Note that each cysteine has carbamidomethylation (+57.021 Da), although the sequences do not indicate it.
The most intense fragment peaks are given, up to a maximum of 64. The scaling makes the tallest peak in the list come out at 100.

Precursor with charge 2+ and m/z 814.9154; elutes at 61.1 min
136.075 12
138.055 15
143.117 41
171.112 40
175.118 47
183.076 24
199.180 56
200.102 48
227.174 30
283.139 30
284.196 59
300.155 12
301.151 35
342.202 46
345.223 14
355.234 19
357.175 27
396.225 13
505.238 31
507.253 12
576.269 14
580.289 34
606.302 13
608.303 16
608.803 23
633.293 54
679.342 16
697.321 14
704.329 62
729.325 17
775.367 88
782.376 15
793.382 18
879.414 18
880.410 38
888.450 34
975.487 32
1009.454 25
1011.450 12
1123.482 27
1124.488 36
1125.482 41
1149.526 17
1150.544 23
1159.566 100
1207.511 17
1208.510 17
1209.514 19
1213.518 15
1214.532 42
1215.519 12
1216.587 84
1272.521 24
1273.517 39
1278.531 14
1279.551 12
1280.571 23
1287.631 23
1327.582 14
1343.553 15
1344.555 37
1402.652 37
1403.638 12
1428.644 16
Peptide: ILDAGPSSLAAGAGGSER [0.99]
Monoisotopic mass: 1627.8166 Da
Precursor mass error: -0.2 ppm
Intensity explained: 47%
Backbone bonds with an ion: 12 of 17
Precursor neutral mass: 1627.816 Da
Fragment assignments: 175.118 = y1 | 505.238 = y5 | 576.269 = y6 | 633.293 = y7 | 704.329 = y8 | 775.367 = y9 | 888.450 = y10 | 975.487 = y11 | 1159.566 = y13 | 580.289 = y13(2+) | 1216.587 = y14 | 608.803 = y14(2+) | 1287.631 = y15 | 1402.652 = y16 | 227.174 = b2 | 342.202 = b3 | 199.180 = a2 | 200.102 = internal-AAG | 300.155 = internal-LDA | 357.175 = internal-LDAG

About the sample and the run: Organism of origin: Marchantia polymorpha. Peptides were produced with trypsin as the protease. Spectra were acquired by HCD fragmentation; the instrument was Q Exactive Plus.